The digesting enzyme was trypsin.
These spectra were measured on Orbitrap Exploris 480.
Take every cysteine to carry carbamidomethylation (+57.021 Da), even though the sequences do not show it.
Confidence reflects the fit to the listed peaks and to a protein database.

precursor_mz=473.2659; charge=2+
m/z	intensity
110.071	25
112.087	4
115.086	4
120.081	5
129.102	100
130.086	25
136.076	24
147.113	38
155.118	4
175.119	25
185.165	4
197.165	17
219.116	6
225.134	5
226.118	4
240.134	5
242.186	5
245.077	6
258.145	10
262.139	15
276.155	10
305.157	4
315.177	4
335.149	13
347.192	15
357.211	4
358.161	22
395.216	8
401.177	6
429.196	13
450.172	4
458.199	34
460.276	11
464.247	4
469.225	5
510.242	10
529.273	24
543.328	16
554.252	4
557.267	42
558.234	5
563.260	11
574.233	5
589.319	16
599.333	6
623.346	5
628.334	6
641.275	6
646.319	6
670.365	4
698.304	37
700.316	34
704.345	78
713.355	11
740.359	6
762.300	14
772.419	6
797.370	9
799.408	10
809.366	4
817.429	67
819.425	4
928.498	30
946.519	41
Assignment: KIDELAEK
Probability correct: 99%
Precursor neutral mass: 944.517 Da
Labelled peaks: 129.10 -> y1-H2O; 130.09 -> y1-NH3; 147.11 -> y1; 242.19 -> b2; 258.15 -> y2-H2O; 276.16 -> y2; 347.19 -> y3; 357.21 -> b3; 358.16 -> int IDE; 429.20 -> int DELA; 460.28 -> y4; 469.23 -> b4-NH3; 589.32 -> y5; 599.33 -> b5; 704.35 -> y6; 817.43 -> y7